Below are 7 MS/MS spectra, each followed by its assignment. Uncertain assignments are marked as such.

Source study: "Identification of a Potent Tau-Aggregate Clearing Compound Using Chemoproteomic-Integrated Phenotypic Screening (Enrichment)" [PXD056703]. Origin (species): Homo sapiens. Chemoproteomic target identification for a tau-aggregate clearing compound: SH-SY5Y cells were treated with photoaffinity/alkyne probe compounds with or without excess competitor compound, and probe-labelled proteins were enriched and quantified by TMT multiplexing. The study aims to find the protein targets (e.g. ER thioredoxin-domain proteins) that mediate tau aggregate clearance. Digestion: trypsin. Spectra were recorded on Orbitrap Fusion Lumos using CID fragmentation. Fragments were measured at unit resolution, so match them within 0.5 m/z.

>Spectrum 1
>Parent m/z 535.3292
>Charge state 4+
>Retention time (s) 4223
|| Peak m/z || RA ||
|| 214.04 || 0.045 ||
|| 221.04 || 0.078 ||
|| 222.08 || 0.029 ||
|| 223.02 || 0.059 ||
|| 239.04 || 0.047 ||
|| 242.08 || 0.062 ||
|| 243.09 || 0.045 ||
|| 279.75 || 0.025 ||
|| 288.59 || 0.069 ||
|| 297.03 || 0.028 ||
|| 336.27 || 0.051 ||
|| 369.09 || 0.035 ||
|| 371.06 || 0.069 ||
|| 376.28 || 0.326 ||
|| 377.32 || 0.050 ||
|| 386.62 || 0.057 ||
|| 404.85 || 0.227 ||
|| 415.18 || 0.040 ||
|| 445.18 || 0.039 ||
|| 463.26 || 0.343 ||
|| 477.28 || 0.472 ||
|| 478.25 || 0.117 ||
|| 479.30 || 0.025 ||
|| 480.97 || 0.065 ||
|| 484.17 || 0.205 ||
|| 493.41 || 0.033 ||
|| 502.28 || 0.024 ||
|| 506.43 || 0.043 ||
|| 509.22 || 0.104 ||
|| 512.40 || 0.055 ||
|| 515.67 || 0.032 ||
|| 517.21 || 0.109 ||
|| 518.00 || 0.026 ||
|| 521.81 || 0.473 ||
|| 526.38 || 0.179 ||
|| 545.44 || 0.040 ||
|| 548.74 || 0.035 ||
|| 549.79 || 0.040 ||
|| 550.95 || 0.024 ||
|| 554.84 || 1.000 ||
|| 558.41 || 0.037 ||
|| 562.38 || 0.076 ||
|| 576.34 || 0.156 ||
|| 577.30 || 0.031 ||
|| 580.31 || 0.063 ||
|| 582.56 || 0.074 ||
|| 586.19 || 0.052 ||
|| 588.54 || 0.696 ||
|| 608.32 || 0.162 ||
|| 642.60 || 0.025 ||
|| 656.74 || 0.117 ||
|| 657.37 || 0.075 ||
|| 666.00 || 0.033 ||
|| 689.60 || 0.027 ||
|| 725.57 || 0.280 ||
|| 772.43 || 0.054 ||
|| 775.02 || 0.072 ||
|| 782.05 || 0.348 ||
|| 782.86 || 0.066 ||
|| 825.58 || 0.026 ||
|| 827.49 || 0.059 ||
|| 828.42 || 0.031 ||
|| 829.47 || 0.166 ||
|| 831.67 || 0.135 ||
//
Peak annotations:
ion	m/z
y1	376.28
y1 iso1	377.32
b5++	404.85
y2	477.28
y2 iso1	478.25
b12+++	484.17
b13+++	521.81
b14+++	554.84
y3	576.34
y3 iso1	577.30
b15+++	588.54
y10-H2O++	608.32
b12++	725.57
b13++	782.05
b14++	831.67
Sequences that fit:
  LSHLK(+229.16)PSSEGLAIVTK(+229.16) | favoured

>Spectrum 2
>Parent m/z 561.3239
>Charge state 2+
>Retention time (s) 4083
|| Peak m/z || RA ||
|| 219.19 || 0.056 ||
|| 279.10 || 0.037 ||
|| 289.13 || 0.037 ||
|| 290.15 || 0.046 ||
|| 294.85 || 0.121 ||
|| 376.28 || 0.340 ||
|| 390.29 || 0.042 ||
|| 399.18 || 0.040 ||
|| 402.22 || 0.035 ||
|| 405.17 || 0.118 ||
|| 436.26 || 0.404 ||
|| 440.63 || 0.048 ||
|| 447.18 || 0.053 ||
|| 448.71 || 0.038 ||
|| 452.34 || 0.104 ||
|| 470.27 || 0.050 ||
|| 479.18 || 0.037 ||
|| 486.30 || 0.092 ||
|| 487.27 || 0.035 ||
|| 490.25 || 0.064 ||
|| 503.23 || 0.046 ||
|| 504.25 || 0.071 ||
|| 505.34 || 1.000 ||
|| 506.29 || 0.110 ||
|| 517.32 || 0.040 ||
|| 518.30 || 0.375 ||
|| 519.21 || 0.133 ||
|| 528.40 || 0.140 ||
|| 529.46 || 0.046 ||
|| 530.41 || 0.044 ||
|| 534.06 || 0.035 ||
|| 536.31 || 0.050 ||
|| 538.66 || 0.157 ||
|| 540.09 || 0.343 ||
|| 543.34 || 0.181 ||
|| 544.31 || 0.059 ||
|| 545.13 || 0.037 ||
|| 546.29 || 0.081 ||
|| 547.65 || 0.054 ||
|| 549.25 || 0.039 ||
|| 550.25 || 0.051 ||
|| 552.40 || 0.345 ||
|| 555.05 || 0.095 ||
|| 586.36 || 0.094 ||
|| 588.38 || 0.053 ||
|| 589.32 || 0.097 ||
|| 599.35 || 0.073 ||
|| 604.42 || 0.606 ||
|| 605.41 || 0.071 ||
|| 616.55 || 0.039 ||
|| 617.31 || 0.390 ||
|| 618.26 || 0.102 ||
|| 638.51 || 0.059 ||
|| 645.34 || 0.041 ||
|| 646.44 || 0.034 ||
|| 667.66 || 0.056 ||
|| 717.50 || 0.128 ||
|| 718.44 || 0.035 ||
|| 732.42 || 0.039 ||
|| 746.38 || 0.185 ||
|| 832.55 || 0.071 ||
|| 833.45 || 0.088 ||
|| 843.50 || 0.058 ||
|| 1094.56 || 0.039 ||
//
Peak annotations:
ion	m/z
b2	219.19
b3	290.15
y1	376.28
b4	405.17
y6++	452.34
a5	490.25
y2	505.34
y2 iso1	506.29
b5	518.30
b5 iso1	519.21
parent-H2O++	552.40
y3-H2O	586.36
a6	589.32
b6-H2O	599.35
y3	604.42
y3 iso1	605.41
b6	617.31
b6 iso1	618.26
y4	717.50
b7	746.38
y5	832.55
Sequences that fit:
  FAADLVEK(+229.16) | secure

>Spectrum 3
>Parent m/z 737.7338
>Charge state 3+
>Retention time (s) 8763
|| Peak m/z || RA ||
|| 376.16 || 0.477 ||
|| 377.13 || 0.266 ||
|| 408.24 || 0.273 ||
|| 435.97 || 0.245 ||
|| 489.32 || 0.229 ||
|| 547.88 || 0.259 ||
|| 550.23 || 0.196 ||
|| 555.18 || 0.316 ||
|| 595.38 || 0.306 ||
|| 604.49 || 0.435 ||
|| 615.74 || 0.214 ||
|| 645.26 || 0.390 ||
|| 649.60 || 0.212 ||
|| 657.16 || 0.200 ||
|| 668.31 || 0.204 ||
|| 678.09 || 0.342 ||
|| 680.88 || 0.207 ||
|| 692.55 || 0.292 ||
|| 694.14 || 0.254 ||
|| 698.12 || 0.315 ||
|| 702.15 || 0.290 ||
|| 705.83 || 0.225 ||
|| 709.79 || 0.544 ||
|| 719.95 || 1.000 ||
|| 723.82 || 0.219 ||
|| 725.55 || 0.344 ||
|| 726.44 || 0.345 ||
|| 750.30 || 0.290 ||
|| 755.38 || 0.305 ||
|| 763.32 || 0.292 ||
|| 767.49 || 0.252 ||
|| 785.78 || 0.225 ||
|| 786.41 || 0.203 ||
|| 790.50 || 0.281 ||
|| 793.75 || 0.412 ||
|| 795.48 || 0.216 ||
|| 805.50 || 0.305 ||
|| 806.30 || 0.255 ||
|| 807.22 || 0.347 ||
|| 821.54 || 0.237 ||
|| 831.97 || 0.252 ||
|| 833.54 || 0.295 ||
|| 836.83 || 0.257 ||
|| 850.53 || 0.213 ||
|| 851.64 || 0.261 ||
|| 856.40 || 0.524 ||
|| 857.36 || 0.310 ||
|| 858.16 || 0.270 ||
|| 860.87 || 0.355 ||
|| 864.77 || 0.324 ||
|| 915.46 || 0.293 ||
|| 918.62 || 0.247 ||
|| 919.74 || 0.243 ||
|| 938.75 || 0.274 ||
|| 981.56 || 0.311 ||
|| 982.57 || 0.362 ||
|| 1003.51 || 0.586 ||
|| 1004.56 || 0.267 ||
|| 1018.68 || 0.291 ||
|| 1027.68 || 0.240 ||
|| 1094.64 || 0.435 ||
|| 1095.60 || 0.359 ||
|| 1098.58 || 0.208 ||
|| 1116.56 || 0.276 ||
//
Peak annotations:
ion	m/z
b8++	547.88
y4	555.18
b9-H2O++	595.38
b9++	604.49
y5	668.31
b10++	678.09
y11++	680.88
y6	755.38
b6	850.53
y7	856.40
y7 iso1	857.36
b7	981.56
y8	1003.51
y8 iso1	1004.56
b16++	1018.68
b8	1094.64
b8 iso1	1095.60
y9-H2O	1098.58
y9	1116.56
Sequences that fit:
  (+229.16)-IVAYSSMILFTSLNHER at M+1 | secure

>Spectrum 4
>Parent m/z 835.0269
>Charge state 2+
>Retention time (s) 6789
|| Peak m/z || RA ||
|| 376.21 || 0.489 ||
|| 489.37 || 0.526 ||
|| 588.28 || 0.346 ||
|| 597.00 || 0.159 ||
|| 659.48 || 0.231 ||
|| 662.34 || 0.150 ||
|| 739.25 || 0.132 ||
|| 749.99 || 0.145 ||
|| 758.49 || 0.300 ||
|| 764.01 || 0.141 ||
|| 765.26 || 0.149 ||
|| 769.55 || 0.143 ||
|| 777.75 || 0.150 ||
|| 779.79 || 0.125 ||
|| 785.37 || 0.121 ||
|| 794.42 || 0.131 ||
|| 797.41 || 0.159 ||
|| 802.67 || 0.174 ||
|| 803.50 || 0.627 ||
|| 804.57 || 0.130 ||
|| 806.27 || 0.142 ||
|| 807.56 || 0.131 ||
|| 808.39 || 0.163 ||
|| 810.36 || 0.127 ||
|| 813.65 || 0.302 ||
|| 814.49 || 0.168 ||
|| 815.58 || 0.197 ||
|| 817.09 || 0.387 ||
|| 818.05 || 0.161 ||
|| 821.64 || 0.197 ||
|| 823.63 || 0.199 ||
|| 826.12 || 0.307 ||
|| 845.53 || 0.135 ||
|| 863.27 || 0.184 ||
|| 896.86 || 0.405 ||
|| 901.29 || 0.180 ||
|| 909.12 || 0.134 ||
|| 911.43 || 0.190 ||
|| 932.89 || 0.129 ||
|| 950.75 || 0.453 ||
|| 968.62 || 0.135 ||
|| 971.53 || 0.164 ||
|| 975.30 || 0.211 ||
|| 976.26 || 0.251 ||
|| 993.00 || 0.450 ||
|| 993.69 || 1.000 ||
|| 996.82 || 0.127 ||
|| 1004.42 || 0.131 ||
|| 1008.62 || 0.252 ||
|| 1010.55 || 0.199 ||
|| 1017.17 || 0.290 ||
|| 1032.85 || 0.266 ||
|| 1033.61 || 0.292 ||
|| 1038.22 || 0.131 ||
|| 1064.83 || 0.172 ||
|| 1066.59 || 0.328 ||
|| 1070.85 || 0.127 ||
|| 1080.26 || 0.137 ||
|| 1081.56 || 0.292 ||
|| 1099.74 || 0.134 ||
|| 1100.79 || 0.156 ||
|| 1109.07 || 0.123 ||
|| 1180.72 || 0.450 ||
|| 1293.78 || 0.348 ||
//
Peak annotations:
ion	m/z
y1	376.21
y2	489.37
y3	588.28
y4	659.48
y5	758.49
parent-H2O++	826.12
b9	911.43
b10	1010.55
b11	1081.56
b12	1180.72
b13	1293.78
Sequences that fit:
  IVQVVTAEAVAVLK(+229.16) | uncertain

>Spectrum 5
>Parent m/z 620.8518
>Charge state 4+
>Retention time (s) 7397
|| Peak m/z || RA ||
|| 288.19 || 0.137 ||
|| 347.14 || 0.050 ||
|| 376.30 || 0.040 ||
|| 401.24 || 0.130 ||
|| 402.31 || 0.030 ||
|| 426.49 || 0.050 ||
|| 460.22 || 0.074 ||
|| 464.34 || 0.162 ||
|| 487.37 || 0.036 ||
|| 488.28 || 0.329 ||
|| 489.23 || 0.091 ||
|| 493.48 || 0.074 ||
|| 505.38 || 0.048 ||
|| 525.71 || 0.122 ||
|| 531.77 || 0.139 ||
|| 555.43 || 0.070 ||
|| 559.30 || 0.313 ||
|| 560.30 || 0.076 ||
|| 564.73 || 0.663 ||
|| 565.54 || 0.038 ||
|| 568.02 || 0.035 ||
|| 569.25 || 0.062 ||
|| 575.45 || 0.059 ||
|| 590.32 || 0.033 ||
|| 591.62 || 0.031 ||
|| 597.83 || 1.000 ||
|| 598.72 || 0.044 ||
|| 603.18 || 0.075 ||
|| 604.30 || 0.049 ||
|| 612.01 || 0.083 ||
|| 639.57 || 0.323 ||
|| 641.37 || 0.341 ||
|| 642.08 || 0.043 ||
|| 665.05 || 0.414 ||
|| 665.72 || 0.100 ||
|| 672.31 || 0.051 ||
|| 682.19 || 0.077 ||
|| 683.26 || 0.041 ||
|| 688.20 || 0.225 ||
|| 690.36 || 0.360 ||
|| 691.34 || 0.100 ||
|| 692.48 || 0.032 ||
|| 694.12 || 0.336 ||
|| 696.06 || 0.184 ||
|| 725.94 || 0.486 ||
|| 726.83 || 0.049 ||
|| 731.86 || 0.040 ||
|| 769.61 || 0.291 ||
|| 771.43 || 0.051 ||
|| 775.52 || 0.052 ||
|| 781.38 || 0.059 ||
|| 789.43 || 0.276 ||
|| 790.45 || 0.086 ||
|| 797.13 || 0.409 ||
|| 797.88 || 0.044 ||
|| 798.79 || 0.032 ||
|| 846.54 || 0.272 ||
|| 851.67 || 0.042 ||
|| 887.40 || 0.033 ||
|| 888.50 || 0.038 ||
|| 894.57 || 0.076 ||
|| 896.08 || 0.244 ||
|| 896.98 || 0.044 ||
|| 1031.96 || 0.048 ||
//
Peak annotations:
ion	m/z
y2	288.19
y3	401.24
y3 iso1	402.31
b10+++	464.34
y4	488.28
y4 iso1	489.23
b12+++	531.77
y5	559.30
y5 iso1	560.30
b13+++	564.73
b14+++	597.83
b9++	639.57
b15+++	641.37
b16+++	665.05
y6-H2O	672.31
y6	690.36
y6 iso1	691.34
b17+++	694.12
b10++	696.06
b19+++	769.61
y7-H2O	771.43
y7	789.43
y7 iso1	790.45
b12++	797.13
b13++	846.54
y8	888.50
b14++	896.08
Sequences that fit:
  K(+229.16)VQHQDALQISDVVMASLLR | favoured
  (+229.16)-KVQHQDALQISDVVMASLLR | outside chance
The peaks do not settle the modification site.

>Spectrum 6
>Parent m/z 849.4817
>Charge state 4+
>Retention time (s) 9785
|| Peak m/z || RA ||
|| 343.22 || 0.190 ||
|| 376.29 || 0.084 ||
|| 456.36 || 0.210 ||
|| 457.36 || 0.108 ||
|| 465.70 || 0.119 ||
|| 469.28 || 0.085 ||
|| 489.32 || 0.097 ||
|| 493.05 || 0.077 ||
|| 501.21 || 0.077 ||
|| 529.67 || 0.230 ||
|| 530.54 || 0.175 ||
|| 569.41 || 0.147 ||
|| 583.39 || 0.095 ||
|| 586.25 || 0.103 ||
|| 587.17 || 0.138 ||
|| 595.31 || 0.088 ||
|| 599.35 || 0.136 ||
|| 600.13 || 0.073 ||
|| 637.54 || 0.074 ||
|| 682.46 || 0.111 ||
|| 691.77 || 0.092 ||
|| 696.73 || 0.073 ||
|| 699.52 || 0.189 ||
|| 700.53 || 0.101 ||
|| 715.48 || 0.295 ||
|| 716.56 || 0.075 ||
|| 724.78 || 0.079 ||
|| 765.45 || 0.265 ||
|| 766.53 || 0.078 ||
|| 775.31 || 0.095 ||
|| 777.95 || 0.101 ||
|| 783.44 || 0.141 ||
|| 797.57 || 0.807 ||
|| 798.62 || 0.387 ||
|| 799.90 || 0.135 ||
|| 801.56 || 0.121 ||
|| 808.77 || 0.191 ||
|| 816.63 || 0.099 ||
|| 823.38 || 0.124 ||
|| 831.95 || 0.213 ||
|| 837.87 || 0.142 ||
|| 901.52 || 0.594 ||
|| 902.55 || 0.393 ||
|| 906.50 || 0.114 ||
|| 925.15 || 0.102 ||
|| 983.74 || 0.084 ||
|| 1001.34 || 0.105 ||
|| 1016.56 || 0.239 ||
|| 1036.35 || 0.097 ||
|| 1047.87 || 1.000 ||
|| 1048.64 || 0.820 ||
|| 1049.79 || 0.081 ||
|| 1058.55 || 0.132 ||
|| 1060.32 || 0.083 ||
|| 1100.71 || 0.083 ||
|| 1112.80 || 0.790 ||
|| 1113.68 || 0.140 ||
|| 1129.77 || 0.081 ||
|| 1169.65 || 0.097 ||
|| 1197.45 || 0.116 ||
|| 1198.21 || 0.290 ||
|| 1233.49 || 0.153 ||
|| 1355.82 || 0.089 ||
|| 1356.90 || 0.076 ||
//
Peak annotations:
ion	m/z
b3	469.28
b9++	501.21
b7-H2O	765.45
b7-H2O iso1	766.53
b7	783.44
b15++	801.56
y16++	1047.87
b10	1058.55
y19++	1197.45
Sequences that fit:
  (+229.16)-APALGGSFAGLEPM(+15.99)GLLWALEPEK(+229.16)PLVR at M+1 | favoured

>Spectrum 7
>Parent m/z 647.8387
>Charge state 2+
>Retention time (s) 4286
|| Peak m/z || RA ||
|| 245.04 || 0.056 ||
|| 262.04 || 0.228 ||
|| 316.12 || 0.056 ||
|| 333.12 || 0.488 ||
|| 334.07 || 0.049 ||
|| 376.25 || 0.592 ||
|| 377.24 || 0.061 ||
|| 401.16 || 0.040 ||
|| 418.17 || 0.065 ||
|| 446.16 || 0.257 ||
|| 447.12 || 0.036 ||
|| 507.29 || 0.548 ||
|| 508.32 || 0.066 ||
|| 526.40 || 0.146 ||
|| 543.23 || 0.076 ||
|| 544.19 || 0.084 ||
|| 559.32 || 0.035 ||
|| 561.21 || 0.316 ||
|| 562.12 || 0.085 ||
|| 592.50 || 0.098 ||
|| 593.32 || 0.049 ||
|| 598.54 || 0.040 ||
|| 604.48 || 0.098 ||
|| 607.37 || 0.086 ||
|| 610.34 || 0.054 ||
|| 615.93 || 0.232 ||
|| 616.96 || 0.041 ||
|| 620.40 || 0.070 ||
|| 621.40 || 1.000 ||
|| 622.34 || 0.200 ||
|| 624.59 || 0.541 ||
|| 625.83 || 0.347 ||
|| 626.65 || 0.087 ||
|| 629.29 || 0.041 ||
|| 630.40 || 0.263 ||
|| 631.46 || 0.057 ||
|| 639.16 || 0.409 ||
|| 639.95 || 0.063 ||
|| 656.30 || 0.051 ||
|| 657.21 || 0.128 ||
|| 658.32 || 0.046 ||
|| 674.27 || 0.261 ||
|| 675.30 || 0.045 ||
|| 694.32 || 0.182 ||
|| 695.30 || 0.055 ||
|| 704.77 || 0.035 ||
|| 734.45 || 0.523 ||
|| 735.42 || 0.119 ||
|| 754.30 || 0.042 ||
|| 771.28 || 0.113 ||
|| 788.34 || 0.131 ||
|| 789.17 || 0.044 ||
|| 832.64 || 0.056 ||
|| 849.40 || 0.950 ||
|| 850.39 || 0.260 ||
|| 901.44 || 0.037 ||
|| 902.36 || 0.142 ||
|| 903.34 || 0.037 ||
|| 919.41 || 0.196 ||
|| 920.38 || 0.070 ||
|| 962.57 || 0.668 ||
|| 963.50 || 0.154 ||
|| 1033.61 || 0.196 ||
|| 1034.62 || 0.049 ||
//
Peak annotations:
ion	m/z
b2-NH3	245.04
b2	262.04
b3-NH3	316.12
b3	333.12
y1	376.25
y1 iso1	377.24
a4	418.17
b4	446.16
b4 iso1	447.12
y2	507.29
y2 iso1	508.32
b5-H2O	543.23
b5-NH3	544.19
b5	561.21
b5 iso1	562.12
y3	621.40
y3 iso1	622.34
parent-H2O++	639.16
b6-H2O	656.30
b6-NH3	657.21
b6-NH3 iso1	658.32
b6	674.27
b6 iso1	675.30
y4	734.45
y4 iso1	735.42
b7-NH3	771.28
b7	788.34
b7 iso1	789.17
y5	849.40
y5 iso1	850.39
b8-H2O	901.44
b8-NH3	902.36
b8-NH3 iso1	903.34
b8	919.41
b8 iso1	920.38
y6	962.57
y6 iso1	963.50
y7	1033.61
y7 iso1	1034.62
Sequences that fit:
  M(+15.99)NALDLNMK(+229.16) | secure